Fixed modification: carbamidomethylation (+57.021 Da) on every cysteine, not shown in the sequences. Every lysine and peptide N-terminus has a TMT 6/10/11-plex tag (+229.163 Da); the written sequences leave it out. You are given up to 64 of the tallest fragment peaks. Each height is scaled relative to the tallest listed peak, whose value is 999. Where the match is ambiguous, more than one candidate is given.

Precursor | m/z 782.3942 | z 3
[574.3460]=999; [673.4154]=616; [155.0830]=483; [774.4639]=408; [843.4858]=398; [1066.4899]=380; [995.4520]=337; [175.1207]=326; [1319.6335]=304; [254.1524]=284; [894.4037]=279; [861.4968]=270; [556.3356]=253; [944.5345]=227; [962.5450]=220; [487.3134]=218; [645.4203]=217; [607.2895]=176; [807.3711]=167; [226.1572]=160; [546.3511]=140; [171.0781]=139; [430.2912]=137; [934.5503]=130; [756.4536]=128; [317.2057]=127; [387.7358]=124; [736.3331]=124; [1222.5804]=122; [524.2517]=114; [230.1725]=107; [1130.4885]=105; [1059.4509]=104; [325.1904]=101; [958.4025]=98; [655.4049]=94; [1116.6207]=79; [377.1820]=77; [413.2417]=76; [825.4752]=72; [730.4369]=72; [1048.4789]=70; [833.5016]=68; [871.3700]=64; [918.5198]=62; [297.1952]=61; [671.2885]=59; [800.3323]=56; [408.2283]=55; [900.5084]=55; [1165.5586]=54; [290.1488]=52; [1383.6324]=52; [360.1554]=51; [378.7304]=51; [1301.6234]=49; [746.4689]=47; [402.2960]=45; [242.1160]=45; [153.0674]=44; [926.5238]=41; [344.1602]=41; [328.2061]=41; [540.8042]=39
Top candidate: SLGSVTSTPGVATSAEM[+15.9949]FSDR, probability 0.99
Mods: oxidation on M17
Elemental formula: C95[13C]4H162N25[15N]O37S
Calculated mass: 2344.1419 Da
Error: +8.0 ppm
Bonds covered: 19 of 20
Organism: Desulfitobacterium hafniense
Neutral mass: 2344.161 Da
Termini: one end was not made by the enzyme
Annotated peaks:
155.0830: int(PG)
175.1207: y1
230.1725: cleaved tag
254.1524: int(PGV)
290.1488: y2
317.2057: b1
325.1904: int(PGVA)
360.1554: y3-NH3
377.1820: y3
402.2960: a2
430.2912: b2
487.3134: b3
524.2517: y4
546.3511: a4
556.3356: b4-H2O
574.3460: b4
607.2895: y5-CH4SO
645.4203: a5
655.4049: b5-H2O
671.2885: y5
673.4154: b5
736.3331: y6-CH4SO
746.4689: a6
756.4536: b6-H2O
774.4639: b6
800.3323: y6
807.3711: y7-CH4SO
833.5016: a7
843.4858: b7-H2O
861.4968: b7
871.3700: y7
894.4037: y8-CH4SO
934.5503: a8
944.5345: b8-H2O
958.4025: y8
962.5450: b8
995.4520: y9-CH4SO
1059.4509: y9
1066.4899: y10-CH4SO
1116.6207: b10
1130.4885: y10
1165.5586: y11-CH4SO
1222.5804: y12-CH4SO
1319.6335: y13-CH4SO
1383.6324: y13

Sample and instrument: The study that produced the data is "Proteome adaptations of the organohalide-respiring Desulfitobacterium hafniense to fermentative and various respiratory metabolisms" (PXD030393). Species of origin: Desulfitobacterium hafniense DCB-2. Sample conditions: strain: DCB-2; material: cells; extract: OFF-Gel peptide fraction; fraction: 02. Cleaved with trypsin. Fragment spectra were generated by HCD and measured on Orbitrap Fusion Lumos.